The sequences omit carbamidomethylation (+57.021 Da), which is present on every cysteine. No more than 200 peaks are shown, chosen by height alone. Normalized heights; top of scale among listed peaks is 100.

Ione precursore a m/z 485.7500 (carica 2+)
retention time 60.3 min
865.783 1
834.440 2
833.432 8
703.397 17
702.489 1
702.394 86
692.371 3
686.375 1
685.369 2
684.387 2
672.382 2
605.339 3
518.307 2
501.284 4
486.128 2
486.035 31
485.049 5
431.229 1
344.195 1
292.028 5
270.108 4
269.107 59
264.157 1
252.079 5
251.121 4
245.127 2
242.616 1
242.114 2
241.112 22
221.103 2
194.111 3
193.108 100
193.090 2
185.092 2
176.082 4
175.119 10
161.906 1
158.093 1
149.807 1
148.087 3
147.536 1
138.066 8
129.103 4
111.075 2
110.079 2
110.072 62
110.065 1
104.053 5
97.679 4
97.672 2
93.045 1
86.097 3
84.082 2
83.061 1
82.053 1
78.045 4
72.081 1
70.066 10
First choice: HMPSPFVR (99%)
Mods: none
Chemical formula: C44H67N13O10S
Calculated monoisotopic mass: 969.4855 Da
Explained intensity: 60%
Cleavages seen: 5 of 7
Order not shown by the fragments: P5-V7
Ion assignments:
| m/z | ion |
|---|---|
| 175.119 | y1 |
| 518.307 | y4 |
| 605.339 | y5 |
| 702.394 | y6 |
| 833.432 | y7 |
| 269.107 | b2 |
| 158.093 | y1-NH3 |
| 501.284 | y4-NH3 |
| 684.387 | y6-H2O |
| 685.369 | y6-NH3 |
| 241.112 | a2 |
| 185.092 | int(PS) |
| 245.127 | int(PF) |
| 344.195 | int(PFV) |
| 431.229 | int(SPFV) |
| 70.066 | imm(P) |
| 72.081 | imm(V) |
| 104.053 | imm(M) |
| 110.072 | imm(H) |
| 111.075 | imm(H) 13C |
| 242.114 | a2 13C |
| 270.108 | b2 13C |
| 686.375 | y6-NH3 13C |
| 703.397 | y6 13C |
| 834.440 | y7 13C |

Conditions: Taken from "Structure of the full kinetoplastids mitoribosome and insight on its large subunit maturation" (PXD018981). Organisms in this study: Leishmania tarentolae and Trypanosoma cruzi cruzi. The proteins had been digested by trypsin. The instrument in this experiment was Q Exactive; ions were fragmented by HCD.